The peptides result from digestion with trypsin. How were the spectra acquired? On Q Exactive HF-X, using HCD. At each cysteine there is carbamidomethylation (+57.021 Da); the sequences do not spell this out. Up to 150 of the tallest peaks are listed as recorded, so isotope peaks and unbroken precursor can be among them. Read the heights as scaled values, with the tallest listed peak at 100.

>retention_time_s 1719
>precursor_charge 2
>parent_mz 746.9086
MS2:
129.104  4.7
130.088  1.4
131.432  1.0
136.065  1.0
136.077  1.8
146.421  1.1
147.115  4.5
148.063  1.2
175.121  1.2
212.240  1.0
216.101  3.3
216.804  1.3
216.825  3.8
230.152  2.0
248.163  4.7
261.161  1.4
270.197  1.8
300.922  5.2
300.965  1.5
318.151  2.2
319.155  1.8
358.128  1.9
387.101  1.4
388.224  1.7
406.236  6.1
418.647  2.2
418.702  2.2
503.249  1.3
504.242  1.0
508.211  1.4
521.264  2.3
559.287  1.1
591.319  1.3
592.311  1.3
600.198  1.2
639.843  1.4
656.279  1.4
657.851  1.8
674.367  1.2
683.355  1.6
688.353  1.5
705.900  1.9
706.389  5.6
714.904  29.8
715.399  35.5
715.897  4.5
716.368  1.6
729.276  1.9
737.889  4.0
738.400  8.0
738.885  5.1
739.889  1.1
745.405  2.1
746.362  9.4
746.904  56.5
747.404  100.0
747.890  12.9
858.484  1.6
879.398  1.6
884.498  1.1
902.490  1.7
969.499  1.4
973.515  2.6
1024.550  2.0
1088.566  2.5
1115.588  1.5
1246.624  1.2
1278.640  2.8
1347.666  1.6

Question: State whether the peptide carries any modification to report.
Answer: Yes: oxidation on M6.

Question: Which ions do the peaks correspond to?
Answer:
m/z 129.104: y1-H2O+
m/z 130.088: y1-NH3+
m/z 147.115: y1+
m/z 230.152: y2-H2O+
m/z 248.163: y2+
m/z 270.197: b2+
m/z 388.224: y4-H2O+
m/z 406.236: y4+
m/z 503.249: y5-NH3+
m/z 591.319: y6+
m/z 688.353: b6+
m/z 714.904: p-CH4SO++
m/z 715.399: p-CH4SO++ iso1
m/z 715.897: p-CH4SO++ iso2
m/z 746.904: p++
m/z 747.404: p++ iso1
m/z 902.490: b8+

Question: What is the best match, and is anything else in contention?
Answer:
#1 RIPSSM[Oxidation]TIANGTTK: 0.90
Apparently also in the isolation window: SQYEQLAEQNRK/2 at m/z 747.38, with b2+ 216.101, b4+ 508.211, y5+ 674.367, y6+ 745.405, y9+ 1115.588